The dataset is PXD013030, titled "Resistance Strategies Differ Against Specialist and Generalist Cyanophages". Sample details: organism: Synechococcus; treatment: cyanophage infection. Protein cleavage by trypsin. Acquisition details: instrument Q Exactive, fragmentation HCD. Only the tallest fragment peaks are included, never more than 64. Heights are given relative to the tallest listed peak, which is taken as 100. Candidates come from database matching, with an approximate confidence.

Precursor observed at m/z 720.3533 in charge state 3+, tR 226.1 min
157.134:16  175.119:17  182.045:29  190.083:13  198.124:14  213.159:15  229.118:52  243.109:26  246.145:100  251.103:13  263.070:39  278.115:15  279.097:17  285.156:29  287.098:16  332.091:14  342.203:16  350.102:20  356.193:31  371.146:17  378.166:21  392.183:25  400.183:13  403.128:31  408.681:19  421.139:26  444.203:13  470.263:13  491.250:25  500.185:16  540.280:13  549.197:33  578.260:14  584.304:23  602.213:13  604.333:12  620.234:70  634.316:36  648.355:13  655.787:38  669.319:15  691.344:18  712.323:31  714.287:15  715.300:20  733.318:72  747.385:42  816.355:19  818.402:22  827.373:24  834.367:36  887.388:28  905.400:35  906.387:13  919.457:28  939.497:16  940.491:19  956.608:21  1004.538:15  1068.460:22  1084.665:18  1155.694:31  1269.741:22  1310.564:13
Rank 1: DM(ox)SAQALTAYNQLLDYVIN, confident
Share of listed intensity explained: 55%
Cleavages seen: 11 of 18
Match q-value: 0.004
Termini: one end was not made by the enzyme
Assigned peaks:
157.134:16(?)  175.119:17(?)  182.045:29(?)  190.083:13(?)  198.124:14(?)  213.159:15(VI internal)  229.118:52(y2-NH3)  243.109:26(NQ internal)  246.145:100(y2)  251.103:13(DY-CO internal)  263.070:39(b2)  278.115:15(YN internal)  279.097:17(DY internal)  285.156:29(?)  287.098:16(?)  332.091:14(b3-H2O)  342.203:16(LLD internal)  350.102:20(b3)  356.193:31(NQL internal)  371.146:17(?)  378.166:21(DYV internal)  392.183:25(LDY internal)  400.183:13(?)  403.128:31(b4-H2O)  408.681:19(?)  421.139:26(b4)  444.203:13(?)  470.263:13(QLLD internal)  491.250:25(y4-NH3)  500.185:16(?)  540.280:13(?)  549.197:33(b5)  578.260:14(?)  584.304:23(?)  602.213:13(?)  604.333:12(?)  620.234:70(b6)  634.316:36(?)  648.355:13(?)  655.787:38(?)  669.319:15(b7-CH4SO)  691.344:18(?)  712.323:31(?)  714.287:15(?)  715.300:20(b7-H2O)  733.318:72(b7)  747.385:42(?)  816.355:19(b8-H2O)  818.402:22(?)  827.373:24(?)  834.367:36(b8)  887.388:28(b9-H2O)  905.400:35(b9)  906.387:13(?)  919.457:28(?)  939.497:16(?)  940.491:19(?)  956.608:21(?)  1004.538:15(?)  1068.460:22(b10)  1084.665:18(?)  1155.694:31(?)  1269.741:22(?)  1310.564:13(b12)